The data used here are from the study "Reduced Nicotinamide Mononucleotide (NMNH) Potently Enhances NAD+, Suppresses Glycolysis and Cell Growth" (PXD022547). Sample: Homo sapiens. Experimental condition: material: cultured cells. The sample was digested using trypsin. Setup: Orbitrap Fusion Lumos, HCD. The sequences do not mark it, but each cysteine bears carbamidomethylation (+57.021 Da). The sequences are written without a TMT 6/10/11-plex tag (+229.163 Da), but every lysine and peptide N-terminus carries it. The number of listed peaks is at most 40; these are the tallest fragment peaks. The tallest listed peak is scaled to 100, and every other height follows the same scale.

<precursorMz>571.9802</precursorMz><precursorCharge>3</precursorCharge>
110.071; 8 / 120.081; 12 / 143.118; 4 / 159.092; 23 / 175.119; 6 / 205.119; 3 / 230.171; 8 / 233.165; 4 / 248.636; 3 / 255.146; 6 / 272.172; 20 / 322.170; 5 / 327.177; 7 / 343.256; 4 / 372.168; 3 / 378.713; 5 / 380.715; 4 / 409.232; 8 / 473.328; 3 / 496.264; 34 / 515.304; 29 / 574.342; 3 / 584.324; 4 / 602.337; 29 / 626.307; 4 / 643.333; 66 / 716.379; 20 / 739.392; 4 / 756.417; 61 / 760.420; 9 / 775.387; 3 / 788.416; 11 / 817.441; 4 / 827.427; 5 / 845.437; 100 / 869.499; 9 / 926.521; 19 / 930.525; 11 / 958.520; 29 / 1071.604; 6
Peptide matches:
  LGDSWGILFSHPR [0.99]
Modifications: only the fixed ones
Calculated monoisotopic mass: 1712.9201 Da
Explained intensity: 93%
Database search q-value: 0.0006
Cleavage: one end was not made by the enzyme
Residues whose order the peaks leave open: G2-D3
Peak annotations: 110.07 [imm(H)], 120.08 [imm(F)], 159.09 [imm(W)], 175.12 [y1], 205.12 [y3 2+], 230.17 [tag ion], 248.64 [y4 2+], 255.15 [y2-NH3], 272.17 [y2], 322.17 [y5 2+], 343.26 [b1], 372.17 [internal FSH], 378.71 [y6 2+], 409.23 [y3], 496.26 [y4], 515.30 [b3], 574.34 [a4], 584.32 [b4-H2O], 602.34 [b4], 626.31 [y5-NH3], 643.33 [y5], 739.39 [y6-NH3], 756.42 [y6], 760.42 [a5], 788.42 [b5], 817.44 [a6], 827.43 [b6-H2O], 845.44 [b6], 869.50 [y7], 926.52 [y8], 930.53 [a7], 958.52 [b7], 1071.60 [b8]